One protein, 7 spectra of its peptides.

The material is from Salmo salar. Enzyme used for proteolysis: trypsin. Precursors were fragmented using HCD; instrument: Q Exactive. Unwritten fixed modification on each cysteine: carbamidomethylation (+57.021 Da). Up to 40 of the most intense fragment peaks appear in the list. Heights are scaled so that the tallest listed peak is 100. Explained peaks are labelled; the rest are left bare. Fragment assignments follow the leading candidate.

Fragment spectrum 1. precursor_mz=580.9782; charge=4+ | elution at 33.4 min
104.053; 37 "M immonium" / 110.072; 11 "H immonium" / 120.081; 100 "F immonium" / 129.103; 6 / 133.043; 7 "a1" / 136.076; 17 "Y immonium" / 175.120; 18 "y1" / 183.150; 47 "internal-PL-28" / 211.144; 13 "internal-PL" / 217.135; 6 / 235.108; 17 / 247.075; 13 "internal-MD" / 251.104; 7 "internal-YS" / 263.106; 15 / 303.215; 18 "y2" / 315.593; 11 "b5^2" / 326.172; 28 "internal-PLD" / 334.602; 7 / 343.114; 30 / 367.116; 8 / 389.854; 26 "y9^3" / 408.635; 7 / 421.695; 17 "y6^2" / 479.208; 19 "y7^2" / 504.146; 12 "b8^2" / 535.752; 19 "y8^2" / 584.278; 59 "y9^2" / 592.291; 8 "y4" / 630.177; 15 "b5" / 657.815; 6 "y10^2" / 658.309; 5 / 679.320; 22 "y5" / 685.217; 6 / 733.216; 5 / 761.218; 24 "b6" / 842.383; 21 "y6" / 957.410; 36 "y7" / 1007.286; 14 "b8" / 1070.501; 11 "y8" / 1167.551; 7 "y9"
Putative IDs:
1. CCHDGMMDFPLDYSCEKR - 99%

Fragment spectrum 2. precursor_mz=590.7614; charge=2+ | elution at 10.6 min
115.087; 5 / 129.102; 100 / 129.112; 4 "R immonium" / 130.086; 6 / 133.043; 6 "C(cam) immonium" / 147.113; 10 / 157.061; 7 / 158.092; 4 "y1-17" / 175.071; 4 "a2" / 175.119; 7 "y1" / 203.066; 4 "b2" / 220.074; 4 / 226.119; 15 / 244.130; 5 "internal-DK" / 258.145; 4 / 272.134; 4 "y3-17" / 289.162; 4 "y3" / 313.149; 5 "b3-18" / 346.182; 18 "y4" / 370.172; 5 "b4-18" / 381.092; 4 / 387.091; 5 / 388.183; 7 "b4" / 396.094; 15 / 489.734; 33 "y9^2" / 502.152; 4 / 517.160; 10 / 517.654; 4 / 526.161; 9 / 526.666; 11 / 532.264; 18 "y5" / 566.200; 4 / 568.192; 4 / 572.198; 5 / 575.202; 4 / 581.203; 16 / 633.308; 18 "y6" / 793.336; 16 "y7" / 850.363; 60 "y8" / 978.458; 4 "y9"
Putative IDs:
1. SDKGCTWGGGR - 99%

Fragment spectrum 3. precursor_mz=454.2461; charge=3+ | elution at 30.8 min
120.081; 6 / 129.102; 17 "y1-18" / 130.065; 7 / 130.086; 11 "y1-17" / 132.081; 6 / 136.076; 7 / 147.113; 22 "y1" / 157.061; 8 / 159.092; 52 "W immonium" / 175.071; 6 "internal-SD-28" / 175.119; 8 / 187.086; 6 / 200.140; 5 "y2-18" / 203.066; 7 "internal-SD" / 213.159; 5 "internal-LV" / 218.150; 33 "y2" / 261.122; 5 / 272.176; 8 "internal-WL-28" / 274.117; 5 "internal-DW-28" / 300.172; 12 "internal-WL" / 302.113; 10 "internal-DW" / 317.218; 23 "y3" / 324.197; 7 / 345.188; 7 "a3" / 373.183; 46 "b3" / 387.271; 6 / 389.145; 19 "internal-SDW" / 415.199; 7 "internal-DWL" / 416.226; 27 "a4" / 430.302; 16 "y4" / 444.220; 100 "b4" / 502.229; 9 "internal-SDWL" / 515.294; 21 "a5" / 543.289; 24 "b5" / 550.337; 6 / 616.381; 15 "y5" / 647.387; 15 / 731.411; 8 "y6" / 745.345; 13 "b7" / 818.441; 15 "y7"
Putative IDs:
1. RSEAVSDWLVAK - 99%

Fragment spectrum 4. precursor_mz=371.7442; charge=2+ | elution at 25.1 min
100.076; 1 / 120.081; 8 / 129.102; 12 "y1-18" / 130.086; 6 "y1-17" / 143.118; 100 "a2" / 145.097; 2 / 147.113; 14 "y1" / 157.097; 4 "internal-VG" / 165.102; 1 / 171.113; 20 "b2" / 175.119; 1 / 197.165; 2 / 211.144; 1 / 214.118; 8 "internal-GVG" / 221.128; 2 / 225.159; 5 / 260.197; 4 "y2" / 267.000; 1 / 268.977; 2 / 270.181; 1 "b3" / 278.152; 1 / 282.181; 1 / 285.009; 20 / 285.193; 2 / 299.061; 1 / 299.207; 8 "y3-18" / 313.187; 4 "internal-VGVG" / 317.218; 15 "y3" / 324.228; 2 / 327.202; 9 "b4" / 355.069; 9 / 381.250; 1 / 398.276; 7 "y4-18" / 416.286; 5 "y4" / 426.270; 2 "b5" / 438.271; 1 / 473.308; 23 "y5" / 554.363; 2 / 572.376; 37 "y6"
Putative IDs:
1. GIVGVGLK - 99%

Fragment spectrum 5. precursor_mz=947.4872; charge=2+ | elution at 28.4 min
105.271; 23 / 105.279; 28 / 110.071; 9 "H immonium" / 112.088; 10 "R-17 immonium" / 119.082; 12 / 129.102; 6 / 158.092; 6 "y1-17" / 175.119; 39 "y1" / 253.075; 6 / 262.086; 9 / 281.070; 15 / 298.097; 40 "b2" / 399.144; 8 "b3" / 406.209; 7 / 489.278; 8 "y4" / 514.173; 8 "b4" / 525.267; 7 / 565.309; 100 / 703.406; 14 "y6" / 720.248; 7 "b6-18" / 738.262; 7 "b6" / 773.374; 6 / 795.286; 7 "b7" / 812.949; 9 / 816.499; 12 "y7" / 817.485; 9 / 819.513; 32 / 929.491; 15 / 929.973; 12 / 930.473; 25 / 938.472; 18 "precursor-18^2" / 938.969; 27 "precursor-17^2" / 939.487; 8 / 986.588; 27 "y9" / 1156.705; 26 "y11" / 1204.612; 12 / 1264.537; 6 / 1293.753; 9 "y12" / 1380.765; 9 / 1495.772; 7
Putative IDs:
1. CHTDSHGIAVITINTVR - 99%

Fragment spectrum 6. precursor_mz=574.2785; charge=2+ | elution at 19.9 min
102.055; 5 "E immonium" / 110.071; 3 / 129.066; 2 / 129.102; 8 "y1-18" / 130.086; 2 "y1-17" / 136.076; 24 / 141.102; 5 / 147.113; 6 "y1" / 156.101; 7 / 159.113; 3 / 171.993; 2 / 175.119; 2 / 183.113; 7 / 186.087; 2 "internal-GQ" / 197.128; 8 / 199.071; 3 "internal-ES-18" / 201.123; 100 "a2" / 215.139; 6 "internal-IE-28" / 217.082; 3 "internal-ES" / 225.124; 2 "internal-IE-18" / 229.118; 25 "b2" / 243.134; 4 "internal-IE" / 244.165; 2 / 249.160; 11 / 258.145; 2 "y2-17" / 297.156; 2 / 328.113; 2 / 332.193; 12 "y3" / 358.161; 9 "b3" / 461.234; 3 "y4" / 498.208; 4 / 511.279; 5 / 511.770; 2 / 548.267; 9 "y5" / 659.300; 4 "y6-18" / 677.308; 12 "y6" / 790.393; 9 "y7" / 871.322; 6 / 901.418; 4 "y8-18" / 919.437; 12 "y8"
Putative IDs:
1. DIEIESEGQK - 99%

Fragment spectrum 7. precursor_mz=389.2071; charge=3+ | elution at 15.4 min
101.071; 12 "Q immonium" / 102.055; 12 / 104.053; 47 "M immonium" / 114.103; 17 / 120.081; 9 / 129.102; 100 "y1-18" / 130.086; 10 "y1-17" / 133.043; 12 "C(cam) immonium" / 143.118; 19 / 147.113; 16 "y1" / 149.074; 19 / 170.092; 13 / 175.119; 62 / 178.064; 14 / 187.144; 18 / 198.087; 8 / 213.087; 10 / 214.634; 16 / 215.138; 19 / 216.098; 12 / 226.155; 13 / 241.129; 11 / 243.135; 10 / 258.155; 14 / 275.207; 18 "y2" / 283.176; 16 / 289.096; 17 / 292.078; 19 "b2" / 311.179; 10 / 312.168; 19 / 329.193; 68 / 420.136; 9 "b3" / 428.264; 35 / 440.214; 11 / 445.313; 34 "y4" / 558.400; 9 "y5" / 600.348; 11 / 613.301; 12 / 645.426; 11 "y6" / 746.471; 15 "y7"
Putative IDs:
1. MCQTSLGLKK - 99%

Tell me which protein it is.
Complement C3 (LOC106569365, A0A1S3LZ12).